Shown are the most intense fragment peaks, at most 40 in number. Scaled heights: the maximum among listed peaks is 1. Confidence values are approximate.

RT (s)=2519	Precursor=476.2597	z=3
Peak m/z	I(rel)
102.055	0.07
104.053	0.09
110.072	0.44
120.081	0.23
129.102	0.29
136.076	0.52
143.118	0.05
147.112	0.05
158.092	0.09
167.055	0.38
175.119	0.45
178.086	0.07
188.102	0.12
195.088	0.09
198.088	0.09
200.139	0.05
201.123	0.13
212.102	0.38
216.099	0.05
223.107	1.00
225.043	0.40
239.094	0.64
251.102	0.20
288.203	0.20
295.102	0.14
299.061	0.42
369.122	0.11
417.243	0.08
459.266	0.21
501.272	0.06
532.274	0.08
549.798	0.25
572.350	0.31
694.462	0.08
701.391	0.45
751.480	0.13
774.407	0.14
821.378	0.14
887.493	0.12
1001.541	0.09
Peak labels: 175.119 y1, 288.203 y2, 417.243 y3, 532.274 y4, 774.407 y6, 887.493 y7, 1001.541 y8, 501.272 y8++, 549.798 y9++, 216.099 b2, 158.092 y1-NH3, 198.088 b2-H2O, 188.102 a2, 102.055 imm. E
Candidate sequences: {"NTIPNLNKDEIR": "very high, 99%"}
Mass error: -0.2 ppm
Precursor neutral mass: 1425.757 Da
Stretches of unproven order: N1-T2, N7-K8

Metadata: Derived from Arabidopsis thaliana. Sample details: strain: Col-0; material: roots; treatment: naphthyl acetic acid; dose: 5 µM; time: 3 days after treatment (17 days growth); medium: 0.3x Murashige and Skoog, 1% sucrose, liquid; extract: anti-GFP co-immunoprecipitation of crosslinked microsomes. The digest was prepared with trypsin. The data come from Q Exactive.